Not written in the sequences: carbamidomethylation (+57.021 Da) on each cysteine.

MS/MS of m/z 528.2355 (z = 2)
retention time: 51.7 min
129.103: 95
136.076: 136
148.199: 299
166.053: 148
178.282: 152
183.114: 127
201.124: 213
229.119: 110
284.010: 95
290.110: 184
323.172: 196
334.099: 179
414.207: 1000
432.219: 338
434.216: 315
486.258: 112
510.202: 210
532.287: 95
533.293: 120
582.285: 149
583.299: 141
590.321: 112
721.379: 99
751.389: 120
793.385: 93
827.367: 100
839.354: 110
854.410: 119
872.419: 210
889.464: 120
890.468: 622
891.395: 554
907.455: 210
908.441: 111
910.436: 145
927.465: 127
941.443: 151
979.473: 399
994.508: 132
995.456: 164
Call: EVTSVTSWM(ox), probability 0.90
Calculated mass: 1054.4641 Da | Mass error: -7.3 ppm | Matched intensity: 16% | Backbone bonds with an ion: 4 of 8 | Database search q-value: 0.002 | Protein: Sorting nexin-14 (SNX14, Q9Y5W7) | Location: 938-946 | Measured neutral mass: 1054.456 Da | Residues whose order the peaks leave open: E1-V2, T3-V5, T6-S7
Fragment assignments:
129.103: 95 <?>
136.076: 136 <?>
148.199: 299 <?>
166.053: 148 <y1>
178.282: 152 <?>
183.114: 127 <?>
201.124: 213 <a2>
229.119: 110 <b2>
284.010: 95 <?>
290.110: 184 <?>
323.172: 196 <?>
334.099: 179 <?>
414.207: 1000 <?>
432.219: 338 <?>
434.216: 315 <?>
486.258: 112 <?>
510.202: 210 <?>
532.287: 95 <c5-H>
533.293: 120 <c5>
582.285: 149 <?>
583.299: 141 <?>
590.321: 112 <?>
721.379: 99 <c7>
751.389: 120 <?>
793.385: 93 <?>
827.367: 100 <y7>
839.354: 110 <?>
854.410: 119 <?>
872.419: 210 <b8-H2O>
889.464: 120 <?>
890.468: 622 <?>
891.395: 554 <?>
907.455: 210 <c8>
908.441: 111 <?>
910.436: 145 <?>
927.465: 127 <?>
941.443: 151 <?>
979.473: 399 <?>
994.508: 132 <?>
995.456: 164 <?>

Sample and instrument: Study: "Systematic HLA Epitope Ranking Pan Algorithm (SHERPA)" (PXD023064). The sample is from Homo sapiens. Peptides analyzed as is, no protease digest. Data were collected with EThcD fragmentation on Orbitrap Fusion Lumos.